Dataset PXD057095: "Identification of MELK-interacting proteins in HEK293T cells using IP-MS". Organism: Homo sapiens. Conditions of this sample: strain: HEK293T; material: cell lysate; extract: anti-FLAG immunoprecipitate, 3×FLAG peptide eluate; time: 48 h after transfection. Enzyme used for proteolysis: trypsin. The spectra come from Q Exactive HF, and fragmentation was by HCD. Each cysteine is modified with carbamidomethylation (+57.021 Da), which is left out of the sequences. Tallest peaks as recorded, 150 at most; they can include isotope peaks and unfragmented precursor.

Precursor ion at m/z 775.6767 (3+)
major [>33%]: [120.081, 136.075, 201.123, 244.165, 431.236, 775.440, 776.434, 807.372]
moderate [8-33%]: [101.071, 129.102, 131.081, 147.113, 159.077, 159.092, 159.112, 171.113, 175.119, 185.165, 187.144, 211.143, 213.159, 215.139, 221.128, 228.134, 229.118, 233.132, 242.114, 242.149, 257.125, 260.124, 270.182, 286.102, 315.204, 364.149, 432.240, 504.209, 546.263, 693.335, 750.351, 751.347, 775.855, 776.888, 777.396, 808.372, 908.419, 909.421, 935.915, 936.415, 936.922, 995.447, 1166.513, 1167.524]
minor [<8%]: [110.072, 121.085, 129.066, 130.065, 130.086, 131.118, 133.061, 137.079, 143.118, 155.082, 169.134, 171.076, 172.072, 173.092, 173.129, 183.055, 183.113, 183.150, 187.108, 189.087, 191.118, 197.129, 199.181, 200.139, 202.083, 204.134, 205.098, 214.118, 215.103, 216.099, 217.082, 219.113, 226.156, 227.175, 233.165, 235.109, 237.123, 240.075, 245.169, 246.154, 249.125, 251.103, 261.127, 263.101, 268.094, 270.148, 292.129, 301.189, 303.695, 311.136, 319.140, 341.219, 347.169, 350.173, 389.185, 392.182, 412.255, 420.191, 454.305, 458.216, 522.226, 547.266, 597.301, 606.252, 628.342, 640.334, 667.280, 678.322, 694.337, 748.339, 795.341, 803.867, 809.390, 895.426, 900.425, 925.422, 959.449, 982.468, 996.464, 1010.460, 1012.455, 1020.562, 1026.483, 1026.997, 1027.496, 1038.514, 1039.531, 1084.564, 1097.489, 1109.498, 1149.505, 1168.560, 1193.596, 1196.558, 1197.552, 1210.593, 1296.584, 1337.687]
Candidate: SATFDYQQAFGNSTGGFDGQAR
Match confidence: 0.99
Other possibilities: nothing close
Molecular formula: C100H141N29O36
Precursor mass error: -0.5 ppm
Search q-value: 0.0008
Precursor neutral mass: 2324.008 Da
Cleavage: one end was not made by the enzyme
What each peak is: 120.081 [immonium F], 807.372 [y8], 136.075 [immonium Y], 431.236 [y4], 175.119 [y1], 808.372 [y8 M+1], 908.419 [y9], 750.351 [y7], 159.077 [b2], 131.081 [a2], 546.263 [y5], 260.124 [b3], 101.071 [immonium Q], 364.149 [int. TFD], 909.421 [y9 M+1], 995.447 [y10], 242.114 [b3-H2O], 693.335 [y6], 432.240 [y4 M+1], 1166.513 [y12], 1167.524 [y12 M+1], 504.209 [b5-H2O], 257.125 [int. GQA], 261.127 [b3 M+1], 389.185 [b4-H2O], 246.154 [y2], 667.280 [b6-H2O], 319.140 [int. FGN], 522.226 [b5], 216.099 [int. TGG], 347.169 [y6^2], 1149.505 [y12-NH3], 547.266 [y5 M+1], 121.085 [immonium F M+1], 694.337 [y6 M+1], 795.341 [b7-H2O], 137.079 [immonium Y M+1], 748.339 [y15-NH3^2], 1109.498 [y11]